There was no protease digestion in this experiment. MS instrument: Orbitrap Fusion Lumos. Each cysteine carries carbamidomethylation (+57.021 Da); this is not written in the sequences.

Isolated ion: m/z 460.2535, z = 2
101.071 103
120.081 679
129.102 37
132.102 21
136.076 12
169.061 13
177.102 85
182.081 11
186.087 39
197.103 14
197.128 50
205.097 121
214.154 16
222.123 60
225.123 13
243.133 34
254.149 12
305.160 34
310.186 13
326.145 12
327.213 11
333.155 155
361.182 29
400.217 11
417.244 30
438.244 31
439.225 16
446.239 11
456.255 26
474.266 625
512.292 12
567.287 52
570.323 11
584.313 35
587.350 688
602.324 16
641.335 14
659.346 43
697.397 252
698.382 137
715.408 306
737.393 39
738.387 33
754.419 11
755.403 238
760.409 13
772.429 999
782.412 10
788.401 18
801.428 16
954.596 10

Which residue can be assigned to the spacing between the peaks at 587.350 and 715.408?
Measured gap 128.058 versus residue mass 128.059: a match to glutamine (Q).

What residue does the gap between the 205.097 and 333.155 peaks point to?
Gap 128.058: glutamine (Q), residue mass 128.059.

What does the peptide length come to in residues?
Peptide length = 8 residues.

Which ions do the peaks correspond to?
132.102 y1
417.244 y3
474.266 y4
587.350 y5
715.408 y6
772.429 y7
205.097 b2
333.155 b3
446.239 b4
788.401 b7
243.133 y2-H2O
400.217 y3-NH3
456.255 y4-H2O
570.323 y5-NH3
697.397 y6-H2O
698.382 y6-NH3
754.419 y7-H2O
755.403 y7-NH3
177.102 a2
305.160 a3
760.409 a7
186.087 GQ internal
327.213 LGR internal
101.071 Q immonium
120.081 F immonium

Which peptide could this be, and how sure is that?
FGQLGREL
Probability: 0.99

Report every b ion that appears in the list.
b2, b3, b4 and b7.